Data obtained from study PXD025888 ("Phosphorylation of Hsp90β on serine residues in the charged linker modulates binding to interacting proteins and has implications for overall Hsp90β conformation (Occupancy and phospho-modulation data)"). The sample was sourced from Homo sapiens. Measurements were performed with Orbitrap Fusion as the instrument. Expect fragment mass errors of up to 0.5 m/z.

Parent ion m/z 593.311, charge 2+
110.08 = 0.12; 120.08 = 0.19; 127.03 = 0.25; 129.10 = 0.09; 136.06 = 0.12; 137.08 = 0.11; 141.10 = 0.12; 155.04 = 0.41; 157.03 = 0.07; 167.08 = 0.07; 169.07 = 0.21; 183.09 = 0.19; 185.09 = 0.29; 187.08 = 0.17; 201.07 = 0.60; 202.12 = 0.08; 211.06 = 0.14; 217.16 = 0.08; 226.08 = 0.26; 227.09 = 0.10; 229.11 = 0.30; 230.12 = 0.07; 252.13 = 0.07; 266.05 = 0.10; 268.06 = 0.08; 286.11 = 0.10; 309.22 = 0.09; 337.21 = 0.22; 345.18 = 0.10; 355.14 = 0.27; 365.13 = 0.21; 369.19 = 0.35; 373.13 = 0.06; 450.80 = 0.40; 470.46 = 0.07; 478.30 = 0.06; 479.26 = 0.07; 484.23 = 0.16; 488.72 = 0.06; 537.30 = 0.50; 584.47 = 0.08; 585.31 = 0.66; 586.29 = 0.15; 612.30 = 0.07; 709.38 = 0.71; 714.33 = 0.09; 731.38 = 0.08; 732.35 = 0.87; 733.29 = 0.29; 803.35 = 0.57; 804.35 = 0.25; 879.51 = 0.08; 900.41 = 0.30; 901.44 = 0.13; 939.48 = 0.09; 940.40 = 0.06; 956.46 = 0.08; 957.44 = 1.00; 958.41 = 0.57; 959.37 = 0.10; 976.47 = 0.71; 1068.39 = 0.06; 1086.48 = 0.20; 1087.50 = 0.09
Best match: VEGPAFTDAIR(+10)
How sure: near certain, 99%
Calculated mass: 1184.6065 Da | Protein's organism: Homo sapiens | Neutral mass: 1184.607 Da | Order not shown by the fragments: A9-I10
Ion assignments:
110.08 = 0.12 = ?; 120.08 = 0.19 = immonium F; 127.03 = 0.25 = ?; 129.10 = 0.09 = ?; 136.06 = 0.12 = ?; 137.08 = 0.11 = ?; 141.10 = 0.12 = ?; 155.04 = 0.41 = ?; 157.03 = 0.07 = ?; 167.08 = 0.07 = y1-H2O; 169.07 = 0.21 = ?; 183.09 = 0.19 = ?; 185.09 = 0.29 = y1; 187.08 = 0.17 = ?; 201.07 = 0.60 = a2; 202.12 = 0.08 = ?; 211.06 = 0.14 = b2-H2O; 217.16 = 0.08 = ?; 226.08 = 0.26 = ?; 227.09 = 0.10 = ?; 229.11 = 0.30 = b2; 230.12 = 0.07 = ?; 252.13 = 0.07 = ?; 266.05 = 0.10 = ?; 268.06 = 0.08 = b3-H2O; 286.11 = 0.10 = b3; 309.22 = 0.09 = ?; 337.21 = 0.22 = ?; 345.18 = 0.10 = ?; 355.14 = 0.27 = a4; 365.13 = 0.21 = b4-H2O; 369.19 = 0.35 = y3; 373.13 = 0.06 = ?; 450.80 = 0.40 = y8 2+; 470.46 = 0.07 = ?; 478.30 = 0.06 = ?; 479.26 = 0.07 = y9 2+; 484.23 = 0.16 = y4; 488.72 = 0.06 = ?; 537.30 = 0.50 = ?; 584.47 = 0.08 = precursor-H2O 2+; 585.31 = 0.66 = y5; 586.29 = 0.15 = y5 isotope; 612.30 = 0.07 = ?; 709.38 = 0.71 = ?; 714.33 = 0.09 = y6-H2O; 731.38 = 0.08 = ?; 732.35 = 0.87 = y6; 733.29 = 0.29 = y6 isotope; 803.35 = 0.57 = y7; 804.35 = 0.25 = y7 isotope; 879.51 = 0.08 = ?; 900.41 = 0.30 = y8; 901.44 = 0.13 = y8 isotope; 939.48 = 0.09 = y9-H2O; 940.40 = 0.06 = ?; 956.46 = 0.08 = ?; 957.44 = 1.00 = y9; 958.41 = 0.57 = y9 isotope; 959.37 = 0.10 = ?; 976.47 = 0.71 = ?; 1068.39 = 0.06 = y10-H2O; 1086.48 = 0.20 = y10; 1087.50 = 0.09 = y10 isotope